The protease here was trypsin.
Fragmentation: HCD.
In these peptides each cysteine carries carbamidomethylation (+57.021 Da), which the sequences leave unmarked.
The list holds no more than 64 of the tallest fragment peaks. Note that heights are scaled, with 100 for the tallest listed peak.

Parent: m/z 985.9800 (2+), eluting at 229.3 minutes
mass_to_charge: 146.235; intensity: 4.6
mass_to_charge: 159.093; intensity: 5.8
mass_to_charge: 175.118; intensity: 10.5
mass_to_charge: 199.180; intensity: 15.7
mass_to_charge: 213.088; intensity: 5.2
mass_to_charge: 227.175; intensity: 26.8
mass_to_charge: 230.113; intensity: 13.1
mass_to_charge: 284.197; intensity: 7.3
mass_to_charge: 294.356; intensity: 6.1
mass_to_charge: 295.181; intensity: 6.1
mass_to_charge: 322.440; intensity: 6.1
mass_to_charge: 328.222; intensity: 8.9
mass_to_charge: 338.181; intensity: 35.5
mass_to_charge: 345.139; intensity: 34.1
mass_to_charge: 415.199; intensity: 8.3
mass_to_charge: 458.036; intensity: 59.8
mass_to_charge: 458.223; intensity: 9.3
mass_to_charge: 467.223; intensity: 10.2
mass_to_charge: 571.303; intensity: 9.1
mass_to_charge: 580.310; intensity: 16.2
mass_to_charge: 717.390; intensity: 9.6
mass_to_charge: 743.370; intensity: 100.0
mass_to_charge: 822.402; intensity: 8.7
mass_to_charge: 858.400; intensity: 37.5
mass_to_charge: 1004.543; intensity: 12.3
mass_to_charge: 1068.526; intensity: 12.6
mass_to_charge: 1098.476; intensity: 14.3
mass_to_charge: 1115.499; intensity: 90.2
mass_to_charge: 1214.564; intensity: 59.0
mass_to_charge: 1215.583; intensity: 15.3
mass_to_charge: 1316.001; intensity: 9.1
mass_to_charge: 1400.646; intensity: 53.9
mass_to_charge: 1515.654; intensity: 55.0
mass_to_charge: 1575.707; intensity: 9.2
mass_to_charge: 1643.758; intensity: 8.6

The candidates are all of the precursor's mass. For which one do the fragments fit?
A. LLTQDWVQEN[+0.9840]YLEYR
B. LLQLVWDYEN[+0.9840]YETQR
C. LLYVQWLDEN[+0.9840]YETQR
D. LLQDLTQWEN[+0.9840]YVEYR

Candidate A: LLTQDWVQEN[+0.9840]YLEYR. Match counts for b and y ions: 12 for A, 2 for B, 2 for C and 4 for D.

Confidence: near certain
Peaks accounted for: 159.09 (imm W) | 175.12 (y1) | 199.18 (a2) | 227.18 (b2) | 230.11 (internal TQ) | 328.22 (b3) | 338.18 (y2) | 345.14 (internal TQD) | 458.22 (internal LTQD) | 467.22 (y3) | 571.30 (b5) | 580.31 (y4) | 743.37 (y5) | 858.40 (y6) | 1098.48 (y8-NH3) | 1115.50 (y8) | 1214.56 (y9) | 1400.65 (y10)